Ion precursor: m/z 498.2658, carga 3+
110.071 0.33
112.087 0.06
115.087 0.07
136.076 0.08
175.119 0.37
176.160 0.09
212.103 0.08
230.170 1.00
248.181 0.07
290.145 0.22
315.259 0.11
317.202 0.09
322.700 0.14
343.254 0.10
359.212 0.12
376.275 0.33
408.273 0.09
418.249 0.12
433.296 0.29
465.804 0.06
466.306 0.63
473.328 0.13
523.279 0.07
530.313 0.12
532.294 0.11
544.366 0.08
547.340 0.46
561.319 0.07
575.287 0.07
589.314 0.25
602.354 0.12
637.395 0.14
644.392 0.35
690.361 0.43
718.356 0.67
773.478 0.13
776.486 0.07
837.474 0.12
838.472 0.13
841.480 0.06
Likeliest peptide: [TMT6plex]-STNGEMPNGK[TMT6plex] (secure)
Mods: a TMT 6/10/11-plex tag on the N-terminus and a TMT 6/10/11-plex tag on K10; Molecular formula: C56[13C]8H107N15[15N]2O21S; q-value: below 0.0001; Source protein: Jing interacting gene regulatory 1, isoform A (jigr1, Q9VBP5); Protein's organism: Drosophila melanogaster
Fragment assignments:
intact tag	230.170
b1+	317.202
y4++	322.700
y1+	376.275
b2+	418.249
y2+	433.296
y3-NH3+	530.313
b3+	532.294
y3+	547.340
a4+	561.319
b4+	589.314
y4+	644.392
a5+	690.361
b5+	718.356

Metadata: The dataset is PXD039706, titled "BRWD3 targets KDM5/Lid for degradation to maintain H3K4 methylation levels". The sample material stems from Drosophila melanogaster. Conditions of this sample: material: embryos; time: 18-24 h after egg laying; extract: anti-HA immunoprecipitation; mixed conditions: BRWD3-HA IP and Oregon-R control IP, 3 replicates each. Digestion enzyme: trypsin. Precursors were fragmented using HCD; instrument: Orbitrap Fusion.